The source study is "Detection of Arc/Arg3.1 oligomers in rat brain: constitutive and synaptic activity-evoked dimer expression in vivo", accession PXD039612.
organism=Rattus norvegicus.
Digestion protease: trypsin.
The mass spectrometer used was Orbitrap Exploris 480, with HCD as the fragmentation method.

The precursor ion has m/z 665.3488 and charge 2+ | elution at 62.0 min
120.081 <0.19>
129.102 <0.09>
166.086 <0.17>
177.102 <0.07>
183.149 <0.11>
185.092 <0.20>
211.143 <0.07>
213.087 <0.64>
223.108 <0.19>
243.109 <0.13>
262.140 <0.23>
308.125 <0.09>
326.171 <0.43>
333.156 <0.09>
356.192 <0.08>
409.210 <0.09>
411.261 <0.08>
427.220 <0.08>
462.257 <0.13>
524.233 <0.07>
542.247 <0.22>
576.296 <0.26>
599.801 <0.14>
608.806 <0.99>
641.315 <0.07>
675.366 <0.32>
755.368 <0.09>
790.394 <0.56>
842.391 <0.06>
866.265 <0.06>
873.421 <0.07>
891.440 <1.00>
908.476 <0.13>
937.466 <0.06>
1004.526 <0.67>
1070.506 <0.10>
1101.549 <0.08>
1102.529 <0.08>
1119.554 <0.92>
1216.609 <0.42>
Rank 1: IPDLTDVNSIDK - very strong
Precursor error: +0.5 ppm; Matched intensity: 81%; Bonds covered: 9 of 11; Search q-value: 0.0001; Source protein: Gamma-aminobutyric acid receptor subunit beta-1 (Gabrb1, P15431); Position in protein: 440-451; Organism: Rattus norvegicus; Neutral mass: 1328.683 Da
Annotation: 129.102 is y1-H2O+, 183.149 is a2+, 185.092 is int. PD-CO, 211.143 is b2+, 213.087 is int. PD, 262.140 is y2+, 326.171 is b3+, 427.220 is int. PDLT, 462.257 is y4+, 542.247 is int. PDLTD, 576.296 is y5+, 599.801 is y11-H2O++, 608.806 is y11++, 641.315 is int. PDLTDV, 675.366 is y6+, 790.394 is y7+, 891.440 is y8+, 937.466 is b9-H2O+, 1004.526 is y9+, 1101.549 is y10-H2O+, 1102.529 is y10-NH3+, 1119.554 is y10+, 1216.609 is y11+